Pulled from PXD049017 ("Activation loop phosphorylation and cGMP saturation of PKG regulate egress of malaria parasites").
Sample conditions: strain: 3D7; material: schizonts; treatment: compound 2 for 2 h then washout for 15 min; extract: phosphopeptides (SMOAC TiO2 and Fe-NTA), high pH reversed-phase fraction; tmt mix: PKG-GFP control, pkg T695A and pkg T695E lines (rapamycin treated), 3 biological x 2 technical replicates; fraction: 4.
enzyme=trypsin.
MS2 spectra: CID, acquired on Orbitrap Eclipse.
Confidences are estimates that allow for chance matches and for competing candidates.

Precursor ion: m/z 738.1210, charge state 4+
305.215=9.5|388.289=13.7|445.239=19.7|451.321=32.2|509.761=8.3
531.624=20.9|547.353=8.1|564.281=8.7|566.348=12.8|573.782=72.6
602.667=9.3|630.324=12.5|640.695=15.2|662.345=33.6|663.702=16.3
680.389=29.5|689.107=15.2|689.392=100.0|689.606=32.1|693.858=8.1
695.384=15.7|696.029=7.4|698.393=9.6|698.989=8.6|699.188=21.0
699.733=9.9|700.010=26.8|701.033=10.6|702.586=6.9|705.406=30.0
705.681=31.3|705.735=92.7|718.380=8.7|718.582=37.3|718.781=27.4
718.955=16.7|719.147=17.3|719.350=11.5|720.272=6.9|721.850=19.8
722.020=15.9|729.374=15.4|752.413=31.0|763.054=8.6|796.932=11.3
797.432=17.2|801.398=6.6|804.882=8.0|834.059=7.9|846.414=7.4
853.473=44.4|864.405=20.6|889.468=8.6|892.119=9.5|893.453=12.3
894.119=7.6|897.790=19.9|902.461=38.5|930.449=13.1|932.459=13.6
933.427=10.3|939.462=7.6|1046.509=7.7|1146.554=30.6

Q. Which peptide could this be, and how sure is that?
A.
  (tmtpro)-QNDSDS(ph)INK(tmtpro)IPC(cam)HGEDK(tmtpro)	0.85
  (tmtpro)-QNDS(ph)DSINK(tmtpro)IPC(cam)HGEDK(tmtpro)	0.10

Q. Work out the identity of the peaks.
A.
m/z 451.321: y_1
m/z 566.348: y_2
m/z 752.413: y_4
m/z 889.468: y_5
m/z 445.239: y_5^2+
m/z 1146.554: y_7
m/z 573.782: y_7^2+
m/z 630.324: y_8^2+
m/z 602.667: y_10^3+
m/z 696.029: y_12^3+
m/z 662.345: b_3
m/z 864.405: b_5
m/z 902.461: b_10^2+
m/z 933.427: b_6-98
m/z 1046.509: b_7-98
m/z 796.932: b_9-98^2+
m/z 853.473: b_10-98^2+
m/z 893.453: b_10-18^2+
m/z 305.215: intact tag
m/z 797.432: b_9-98^2+ M+1